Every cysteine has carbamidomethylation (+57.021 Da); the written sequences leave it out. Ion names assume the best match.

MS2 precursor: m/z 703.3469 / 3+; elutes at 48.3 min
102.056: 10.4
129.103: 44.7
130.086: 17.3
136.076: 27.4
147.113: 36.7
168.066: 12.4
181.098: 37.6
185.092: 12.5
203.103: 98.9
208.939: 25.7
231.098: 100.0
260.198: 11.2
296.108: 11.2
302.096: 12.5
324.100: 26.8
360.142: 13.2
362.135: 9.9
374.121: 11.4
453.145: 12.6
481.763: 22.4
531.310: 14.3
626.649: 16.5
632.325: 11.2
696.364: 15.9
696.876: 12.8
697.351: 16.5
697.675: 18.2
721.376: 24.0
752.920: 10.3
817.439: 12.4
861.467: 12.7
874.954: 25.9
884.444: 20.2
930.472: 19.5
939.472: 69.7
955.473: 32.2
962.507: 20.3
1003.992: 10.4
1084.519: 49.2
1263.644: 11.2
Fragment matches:
147.11  y1+ +K
260.20  y2+ +L
531.31  y5+ +AEA
861.47  y8+ +SDK
962.51  y9+ +T
481.76  y9++
1263.64  y12+ +TAE
632.33  y12++
696.36  y13++ +K
752.92  y14++ +L
817.44  y15++ +E
874.95  y16++ +D
939.47  y17++ +E
626.65  y17+++
1003.99  y18++ +E
231.10  b2+ +TE
360.14  b3+ +E
129.10  y1-H2O+
130.09  y1-NH3+
930.47  y17-H2O++
203.10  a2+
697.35  parent-H2O+++
697.68  parent-NH3+++
374.12  int EED
102.06  imm(E)
Rank 1: TEEDELKTAETSDKAEALK
Confidence in the match: 0.99
Alternative assignments: none
Calculated monoisotopic mass: 2107.0168 Da
Backbone bonds with an ion: 12 of 18
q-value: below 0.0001
Stretches of unproven order: T8-E10, S12-K14, A15-A17
Probably mixed in: YCEAYSSTLEGK (2+), giving b2+ 324.10, b3+ 453.15, y7+ 721.38, y9+ 955.47, y10+ 1084.52

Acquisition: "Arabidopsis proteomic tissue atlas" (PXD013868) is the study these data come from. Sample from Arabidopsis thaliana. Experimental condition: strain: Columbia-0; genotype: wild type. The proteins had been digested by trypsin. Acquired on Q Exactive HF with HCD.